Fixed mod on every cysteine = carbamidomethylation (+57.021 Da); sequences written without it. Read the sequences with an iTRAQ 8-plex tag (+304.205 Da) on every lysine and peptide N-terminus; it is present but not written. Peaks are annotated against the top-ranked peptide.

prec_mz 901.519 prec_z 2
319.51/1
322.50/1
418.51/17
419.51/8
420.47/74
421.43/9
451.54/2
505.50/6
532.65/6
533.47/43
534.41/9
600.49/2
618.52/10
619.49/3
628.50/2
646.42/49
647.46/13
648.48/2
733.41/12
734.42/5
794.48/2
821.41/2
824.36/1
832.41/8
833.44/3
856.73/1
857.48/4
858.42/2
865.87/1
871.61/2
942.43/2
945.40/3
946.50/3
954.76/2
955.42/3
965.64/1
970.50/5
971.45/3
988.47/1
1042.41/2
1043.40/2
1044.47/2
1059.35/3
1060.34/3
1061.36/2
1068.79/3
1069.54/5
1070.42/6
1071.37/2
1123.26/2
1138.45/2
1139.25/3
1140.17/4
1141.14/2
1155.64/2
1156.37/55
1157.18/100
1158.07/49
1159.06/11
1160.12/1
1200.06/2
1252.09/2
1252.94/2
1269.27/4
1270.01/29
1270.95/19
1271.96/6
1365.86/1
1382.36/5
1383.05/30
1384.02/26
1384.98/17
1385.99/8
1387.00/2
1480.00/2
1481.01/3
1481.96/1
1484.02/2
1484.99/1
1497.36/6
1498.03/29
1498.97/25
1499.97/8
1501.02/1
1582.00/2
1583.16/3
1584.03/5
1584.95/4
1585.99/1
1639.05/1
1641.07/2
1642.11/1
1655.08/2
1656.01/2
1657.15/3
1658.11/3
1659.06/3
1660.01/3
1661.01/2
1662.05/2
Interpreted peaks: 418.51: y4 | 420.47: b1 | 421.43: b1 isotope | 505.50: a2 | 533.47: y5 or b2 | 618.52: a3 | 646.42: y6 or b3 | 733.41: y7 | 734.42: y7 isotope | 857.48: b5 | 858.42: b5 isotope | 1270.01: b9 or y12 | 1383.05: y13 | 1384.02: y13 isotope
Candidate: DILPNLVSLDVSGR (99%)
Mods: only the fixed ones
Chemical formula: C72[13C]7H136N21[15N]O25
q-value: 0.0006
Residues the ladder does not order: I2-N5, L6-V7, S8-D10, V11-R14

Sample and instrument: This sample is of Rattus rattus origin. The sample: material: INS-1E insulinoma cells; strain: INS-1E. Protein cleavage by trypsin. Spectra from LTQ Orbitrap Velos, fragmentation method CID. Fragment m/z values are accurate only to about 0.5.